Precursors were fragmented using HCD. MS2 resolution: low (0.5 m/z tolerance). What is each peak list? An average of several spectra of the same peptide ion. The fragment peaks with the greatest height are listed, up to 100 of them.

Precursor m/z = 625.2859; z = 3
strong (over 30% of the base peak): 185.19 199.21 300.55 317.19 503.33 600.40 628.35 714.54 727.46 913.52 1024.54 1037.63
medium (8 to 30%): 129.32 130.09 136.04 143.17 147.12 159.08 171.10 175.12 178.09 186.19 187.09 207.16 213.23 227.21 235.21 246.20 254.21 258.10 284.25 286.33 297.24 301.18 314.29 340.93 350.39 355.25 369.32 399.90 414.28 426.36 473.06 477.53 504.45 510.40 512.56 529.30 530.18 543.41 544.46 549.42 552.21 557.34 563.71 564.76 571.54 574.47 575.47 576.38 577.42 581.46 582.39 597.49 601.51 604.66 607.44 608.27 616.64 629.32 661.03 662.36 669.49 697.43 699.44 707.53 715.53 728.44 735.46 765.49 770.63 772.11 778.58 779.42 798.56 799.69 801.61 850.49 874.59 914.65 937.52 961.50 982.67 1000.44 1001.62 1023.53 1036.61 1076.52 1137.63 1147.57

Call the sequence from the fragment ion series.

Given a precursor m/z of 625.2859 and a charge of 3+, the neutral mass equals 1872.836 Da.

y ions read from the C-terminal end; the starting point is water plus a proton (19.018):
y1 175.12: +156.10 = R
y2 246.20: +71.08 = A
y3 317.19: +70.99 = A
y4 503.33: +186.14 = W
y5 600.40: +97.07 = P
y6 714.54: +114.14 = N
y? 874.59: +160.05 = a mass that would fit C + G
y? 961.50: +86.91 = S
y? 1076.52: +115.02 = D
y? 1147.57: +71.05 = A
How far from the last y ion to MH+? 726.27 = an unassigned stretch

b ions, from the N-terminus, starting at a proton (1.007):
b2 254.21: +253.20 = a mass that would fit P + R
b3 369.32: +115.11 = D
b? 529.30: +159.98 = a mass that would fit C + G
b? 628.35: +99.05 = V
b? 727.46: +99.11 = V
b? 913.52: +186.06 = a mass that would fit W, or A + D, or E + G, or S + V
b? 1000.44: +86.92 = S

These singly charged ions give only part of the sequence: <gap 253.20>D<gap 159.98>VVADS<gap 160.05>NPWAAR.

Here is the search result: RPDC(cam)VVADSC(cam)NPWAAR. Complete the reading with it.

253.20 Da is RP, whose residues add up to 253.154.
159.98 Da is C(cam), whose residues add up to 160.031.
160.05 Da is C(cam), whose residues add up to 160.031.
Its calculated mass is 1872.836 Da, and the precursor gives 1872.836.

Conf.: 99%
Labelled peaks:
175.12 → y1+
246.20 → y2+
317.19 → y3+
503.33 → y4+
600.40 → y5+
714.54 → y6+
874.59 → y7+
961.50 → y8+
1076.52 → y9+
1147.57 → y10+
574.47 → y10++
254.21 → b2+
369.32 → b3+
185.19 → b3++
529.30 → b4+
628.35 → b5+
727.46 → b6+
399.90 → b7++
913.52 → b8+
1000.44 → b9+
697.43 → y6-NH3+
699.44 → a6+
850.49 → b15++ or y15-H2O++
159.08 → immonium W
504.45 → y4+ isotope
530.18 → b4+ isotope
601.51 → y5+ isotope
629.32 → b5+ isotope
715.53 → y6+ isotope
728.44 → b6+ isotope
914.65 → b8+ isotope